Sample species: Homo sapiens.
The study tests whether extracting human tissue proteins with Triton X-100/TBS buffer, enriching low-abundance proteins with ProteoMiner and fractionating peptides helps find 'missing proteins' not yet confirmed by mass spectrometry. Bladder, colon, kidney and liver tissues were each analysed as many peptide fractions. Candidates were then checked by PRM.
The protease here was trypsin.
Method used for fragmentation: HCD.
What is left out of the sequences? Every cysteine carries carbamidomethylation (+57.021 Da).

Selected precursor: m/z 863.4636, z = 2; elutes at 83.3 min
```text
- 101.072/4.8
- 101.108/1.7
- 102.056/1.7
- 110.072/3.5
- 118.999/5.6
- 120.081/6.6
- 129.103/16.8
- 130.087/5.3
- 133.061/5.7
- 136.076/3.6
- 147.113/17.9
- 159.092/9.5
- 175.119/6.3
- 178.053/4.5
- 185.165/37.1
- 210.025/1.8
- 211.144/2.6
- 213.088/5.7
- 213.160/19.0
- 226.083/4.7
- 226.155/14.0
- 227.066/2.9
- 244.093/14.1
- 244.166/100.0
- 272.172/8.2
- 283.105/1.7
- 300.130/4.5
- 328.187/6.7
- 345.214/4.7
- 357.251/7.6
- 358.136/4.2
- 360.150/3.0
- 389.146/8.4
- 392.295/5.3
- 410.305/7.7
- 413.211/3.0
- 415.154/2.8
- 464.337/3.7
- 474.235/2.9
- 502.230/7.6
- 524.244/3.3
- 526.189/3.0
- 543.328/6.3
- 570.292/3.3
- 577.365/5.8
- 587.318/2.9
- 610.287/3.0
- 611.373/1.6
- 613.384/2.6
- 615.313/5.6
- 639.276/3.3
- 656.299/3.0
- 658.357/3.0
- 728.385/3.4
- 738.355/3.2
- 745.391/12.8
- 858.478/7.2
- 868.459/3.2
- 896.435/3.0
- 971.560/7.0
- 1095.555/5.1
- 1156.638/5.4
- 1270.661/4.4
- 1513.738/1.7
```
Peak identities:
ion	m/z
y1	147.11
y2	244.17
y3	357.25
y4	543.33
y5	658.36
y6	745.39
y7	858.48
y8	971.56
y10	1156.64
b2	213.16
b3	328.19
b5	570.29
b8	868.46
y1-H2O	129.10
y1-NH3	130.09
y2-H2O	226.16
b6-NH3	610.29
a2	185.17
int. IP	211.14
int. DQ	244.09
int. QNG	300.13
int. DQN	358.14
int. SDW	389.15
int. ISDW	502.23
Q immonium	101.07
K immonium	101.11
W immonium	159.09
Candidate peptides:
1. LVDQNGQLISDWIPK (firm)
Precursor mass error: +1.7 ppm; Share of listed intensity explained: 69%; Backbone bonds with an ion: 11 of 14; From protein: Telomerase protein component 1 (TEP1, Q99973); Precursor neutral mass: 1724.913 Da; Order not shown by the fragments: L1-V2, Q4-N5, G6-Q7